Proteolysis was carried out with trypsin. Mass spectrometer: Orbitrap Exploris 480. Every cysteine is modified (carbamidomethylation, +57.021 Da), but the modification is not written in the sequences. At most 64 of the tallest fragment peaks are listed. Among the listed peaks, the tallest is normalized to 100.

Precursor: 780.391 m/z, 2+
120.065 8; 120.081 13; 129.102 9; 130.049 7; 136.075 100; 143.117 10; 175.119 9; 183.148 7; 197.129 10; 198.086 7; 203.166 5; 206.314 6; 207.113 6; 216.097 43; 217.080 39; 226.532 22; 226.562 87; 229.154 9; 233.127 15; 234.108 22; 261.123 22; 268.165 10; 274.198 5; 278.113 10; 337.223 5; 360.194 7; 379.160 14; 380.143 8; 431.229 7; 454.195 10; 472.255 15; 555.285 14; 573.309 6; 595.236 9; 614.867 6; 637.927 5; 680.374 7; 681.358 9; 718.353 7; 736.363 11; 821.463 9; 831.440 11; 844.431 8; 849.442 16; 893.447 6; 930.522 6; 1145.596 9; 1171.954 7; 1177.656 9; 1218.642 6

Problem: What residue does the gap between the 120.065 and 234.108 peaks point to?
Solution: Taking the difference yields 114.043, in agreement with asparagine (N), residue mass 114.043.

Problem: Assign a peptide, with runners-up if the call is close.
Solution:
  YPVAGFTIVGGTYNT (confidence 99%)

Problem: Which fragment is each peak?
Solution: 120.07 is y1 +T, 234.11 is y2 +N, 261.12 is b2 +YP, 360.19 is b3 +V, 431.23 is b4 +A, 736.36 is b7 +GFT, 849.44 is b8 +I, 216.10 is y2-H2O, 217.08 is y2-NH3, 379.16 is y3-H2O, 380.14 is y3-NH3, 595.24 is y6-NH3, 718.35 is b7-H2O, 831.44 is b8-H2O, 1145.60 is b12-H2O, 233.13 is a2, 197.13 is PV internal, 268.17 is PVA internal, 278.11 is YN internal, 472.26 is PVAGF internal, 120.08 is immonium F, 136.08 is immonium Y